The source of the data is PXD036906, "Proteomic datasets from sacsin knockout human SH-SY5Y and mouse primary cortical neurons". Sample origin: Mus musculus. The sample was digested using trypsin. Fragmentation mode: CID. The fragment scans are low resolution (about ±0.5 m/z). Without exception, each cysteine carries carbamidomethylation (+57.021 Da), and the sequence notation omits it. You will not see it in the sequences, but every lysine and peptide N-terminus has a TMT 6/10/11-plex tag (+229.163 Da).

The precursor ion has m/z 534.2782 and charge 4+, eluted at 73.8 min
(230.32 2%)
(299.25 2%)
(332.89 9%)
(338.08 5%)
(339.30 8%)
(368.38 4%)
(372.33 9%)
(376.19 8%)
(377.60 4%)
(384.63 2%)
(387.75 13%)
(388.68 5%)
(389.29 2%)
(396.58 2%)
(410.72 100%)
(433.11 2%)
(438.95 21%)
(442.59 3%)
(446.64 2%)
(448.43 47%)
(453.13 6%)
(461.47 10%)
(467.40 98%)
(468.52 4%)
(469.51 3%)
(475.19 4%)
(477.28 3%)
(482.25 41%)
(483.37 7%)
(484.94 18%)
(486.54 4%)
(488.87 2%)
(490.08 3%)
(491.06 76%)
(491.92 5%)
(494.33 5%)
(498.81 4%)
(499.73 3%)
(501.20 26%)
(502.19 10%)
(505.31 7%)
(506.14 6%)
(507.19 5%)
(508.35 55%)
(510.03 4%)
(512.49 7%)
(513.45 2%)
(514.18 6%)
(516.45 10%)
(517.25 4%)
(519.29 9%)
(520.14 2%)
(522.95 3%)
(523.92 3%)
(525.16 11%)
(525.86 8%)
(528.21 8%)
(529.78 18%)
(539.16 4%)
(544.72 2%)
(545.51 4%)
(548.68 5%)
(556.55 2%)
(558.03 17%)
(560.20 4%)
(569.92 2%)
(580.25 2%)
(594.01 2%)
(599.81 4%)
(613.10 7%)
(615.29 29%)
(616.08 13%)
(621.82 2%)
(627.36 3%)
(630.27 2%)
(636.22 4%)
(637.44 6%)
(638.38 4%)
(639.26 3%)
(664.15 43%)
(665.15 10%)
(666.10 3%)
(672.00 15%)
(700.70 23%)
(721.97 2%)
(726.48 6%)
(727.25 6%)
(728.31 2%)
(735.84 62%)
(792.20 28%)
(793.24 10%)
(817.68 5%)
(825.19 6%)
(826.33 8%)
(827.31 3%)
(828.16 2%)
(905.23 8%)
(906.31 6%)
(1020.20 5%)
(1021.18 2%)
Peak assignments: {"338.08": "y2", "501.20": "y3", "664.15": "y4", "332.89": "y4(2+)", "792.20": "y6", "508.35": "b6(2+)", "558.03": "b7(2+)", "372.33": "b7(3+)", "615.29": "b8(2+)", "410.72": "b8(3+)", "672.00": "b9(2+)", "448.43": "b9(3+)", "700.70": "b10(2+)", "467.40": "b10(3+)", "735.84": "b11(2+)", "491.06": "b11(3+)", "529.78": "parent-H2O(4+)", "502.19": "y3 M+1", "665.15": "y4 M+1"}
Matches:
1) RYTVEHVDLGAYYYR 99%
Mods: only the fixed ones
Elemental formula: C96[13C]4H145N24[15N]O27
Monoisotopic mass: 2133.0846 Da
Explained intensity: 60%
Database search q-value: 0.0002
Taxon: Mus musculus
Neutral mass: 2133.084 Da